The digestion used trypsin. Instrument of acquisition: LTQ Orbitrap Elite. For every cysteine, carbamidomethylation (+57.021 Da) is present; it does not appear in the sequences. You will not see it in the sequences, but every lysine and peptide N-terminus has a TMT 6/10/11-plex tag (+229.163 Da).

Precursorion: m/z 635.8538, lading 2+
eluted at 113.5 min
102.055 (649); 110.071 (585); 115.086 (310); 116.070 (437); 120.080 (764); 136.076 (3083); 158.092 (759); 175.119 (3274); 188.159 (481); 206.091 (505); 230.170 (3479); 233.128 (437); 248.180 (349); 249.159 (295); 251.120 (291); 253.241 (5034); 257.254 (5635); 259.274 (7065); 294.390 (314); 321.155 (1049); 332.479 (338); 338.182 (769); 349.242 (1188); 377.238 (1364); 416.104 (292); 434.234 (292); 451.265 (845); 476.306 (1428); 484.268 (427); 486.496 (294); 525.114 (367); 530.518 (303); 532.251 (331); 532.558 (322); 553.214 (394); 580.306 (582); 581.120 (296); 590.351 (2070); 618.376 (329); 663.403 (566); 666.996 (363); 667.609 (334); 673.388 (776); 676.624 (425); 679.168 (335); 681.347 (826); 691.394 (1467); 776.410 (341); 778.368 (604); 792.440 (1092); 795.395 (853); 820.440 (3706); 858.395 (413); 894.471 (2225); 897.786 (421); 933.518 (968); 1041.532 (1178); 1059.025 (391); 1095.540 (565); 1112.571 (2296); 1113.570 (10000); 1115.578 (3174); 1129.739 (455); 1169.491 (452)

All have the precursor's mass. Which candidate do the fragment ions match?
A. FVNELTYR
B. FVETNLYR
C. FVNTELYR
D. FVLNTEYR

Option C, FVNTELYR.

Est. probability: 99%
What each peak is: 102.055 [imm E]; 120.080 [imm F]; 136.076 [imm Y]; 158.092 [y1-NH3]; 175.119 [y1]; 230.170 [intact tag]; 321.155 [y2-NH3]; 338.182 [y2]; 349.242 [a1]; 377.238 [b1]; 434.234 [y3-NH3]; 451.265 [y3]; 476.306 [b2]; 580.306 [y4]; 590.351 [b3]; 663.403 [a4]; 673.388 [b4-H2O]; 681.347 [y5]; 691.394 [b4]; 778.368 [y6-NH3]; 792.440 [a5]; 795.395 [y6]; 820.440 [b5]; 894.471 [y7]; 933.518 [b6]